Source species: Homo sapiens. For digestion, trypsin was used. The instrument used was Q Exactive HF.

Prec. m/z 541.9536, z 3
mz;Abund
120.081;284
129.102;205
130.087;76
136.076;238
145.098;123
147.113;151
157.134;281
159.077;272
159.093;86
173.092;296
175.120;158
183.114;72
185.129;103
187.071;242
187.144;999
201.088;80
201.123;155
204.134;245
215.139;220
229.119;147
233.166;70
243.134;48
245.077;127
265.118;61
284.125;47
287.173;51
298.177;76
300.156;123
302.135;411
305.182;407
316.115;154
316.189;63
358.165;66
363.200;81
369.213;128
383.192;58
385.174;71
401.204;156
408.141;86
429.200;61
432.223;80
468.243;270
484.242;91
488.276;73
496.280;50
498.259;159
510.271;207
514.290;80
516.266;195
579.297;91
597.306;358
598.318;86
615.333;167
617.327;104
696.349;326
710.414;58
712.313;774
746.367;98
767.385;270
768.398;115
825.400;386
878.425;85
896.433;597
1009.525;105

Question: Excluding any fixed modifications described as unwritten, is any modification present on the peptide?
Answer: No modification to report.

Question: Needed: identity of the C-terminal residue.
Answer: Lysine, symbol K.

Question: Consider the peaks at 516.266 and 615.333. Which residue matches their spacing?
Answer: The difference is 99.067, which corresponds to valine (V), residue mass 99.068.

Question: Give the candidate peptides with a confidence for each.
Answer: TITAEVLAIDEYTGK (0.99)

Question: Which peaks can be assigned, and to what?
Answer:
187.144,a2
712.313,y6
896.433,y8
302.135,internal TAE
305.182,y3
825.400,y7
696.349,y13-H2O++
173.092,internal TA
157.134,internal LA-CO
159.077,internal TG
468.243,y4
204.134,y2
136.076,immonium Y
215.139,b2
129.102,y1-H2O
516.266,b5
615.333,b6
498.259,b5-H2O
401.204,internal TAEV
201.123,internal EV-CO
147.113,y1
229.119,internal EV
369.213,b4-H2O
245.077,internal DE
145.098,internal TA-CO
300.156,internal AEV
1009.525,y9
185.129,internal LA
408.141,internal DEY
878.425,y8-H2O
201.088,internal AE
130.087,y1-NH3
298.177,b3-H2O
316.189,b3
265.118,internal YT
429.200,internal AIDE
710.414,b7-H2O
287.173,y3-H2O
284.125,internal TAE-H2O